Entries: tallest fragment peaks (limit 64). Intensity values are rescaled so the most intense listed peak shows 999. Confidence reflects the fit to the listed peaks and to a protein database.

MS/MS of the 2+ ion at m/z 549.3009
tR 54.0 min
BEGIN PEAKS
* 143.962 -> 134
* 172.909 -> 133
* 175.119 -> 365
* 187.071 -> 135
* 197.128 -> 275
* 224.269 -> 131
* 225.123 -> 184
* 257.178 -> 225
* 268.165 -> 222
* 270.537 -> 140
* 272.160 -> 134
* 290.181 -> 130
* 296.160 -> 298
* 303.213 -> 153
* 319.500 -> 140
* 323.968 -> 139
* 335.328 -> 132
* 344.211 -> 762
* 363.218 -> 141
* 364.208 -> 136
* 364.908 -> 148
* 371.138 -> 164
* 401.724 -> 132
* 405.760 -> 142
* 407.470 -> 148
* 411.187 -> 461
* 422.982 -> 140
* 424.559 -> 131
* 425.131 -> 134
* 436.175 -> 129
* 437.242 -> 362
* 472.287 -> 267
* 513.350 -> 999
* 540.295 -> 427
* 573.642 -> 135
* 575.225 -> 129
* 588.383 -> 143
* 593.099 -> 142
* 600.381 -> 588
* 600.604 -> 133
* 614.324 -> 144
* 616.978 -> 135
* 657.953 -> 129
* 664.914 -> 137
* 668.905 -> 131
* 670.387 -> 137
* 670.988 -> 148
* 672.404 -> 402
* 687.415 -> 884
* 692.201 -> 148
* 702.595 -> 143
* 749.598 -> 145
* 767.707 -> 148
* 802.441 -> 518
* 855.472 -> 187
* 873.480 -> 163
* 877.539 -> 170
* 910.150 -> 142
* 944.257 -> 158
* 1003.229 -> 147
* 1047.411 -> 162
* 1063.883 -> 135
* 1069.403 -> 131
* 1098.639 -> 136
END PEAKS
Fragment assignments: y1 +R 175.119 | y2 +K 303.213 | y4 +PL 513.350 | y5 +S 600.381 | y6 +S 687.415 | y6(2+) 344.211 | y7 +D 802.441 | y7(2+) 401.724 | y8 +A 873.480 | y8(2+) 437.242 | b2 +(-17.03)-QL 225.123 | b3 +A 296.160 | b4 +D 411.187 | y6-NH3 670.387 | y8-H2O 855.472 | a2 197.128 | a3 268.165 | prec-H2O(2+) 540.295 | int AD 187.071
Interpretation: (-17.03)-QLADSSPLKR
Match confidence: confident
Modified residues: cyclisation to pyroglutamate on the N-terminus | Theoretical neutral mass: 1096.5877 Da | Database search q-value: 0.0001 | Protein match: 3-isopropylmalate dehydrogenase (CHLRE_07g325400v5, A8I7N8) | Taxon: Chlamydomonas reinhardtii | Stretches of unproven order: Q1-L2, P7-L8

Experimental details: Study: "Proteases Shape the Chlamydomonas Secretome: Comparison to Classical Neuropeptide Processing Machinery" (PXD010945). Organism of origin: Chlamydomonas reinhardtii. Sample conditions: material: soluble secretome of mating gametes; extract: SDS-PAGE gel slice, tryptic digest. Protein digestion was performed with trypsin. Measured on Orbitrap Fusion.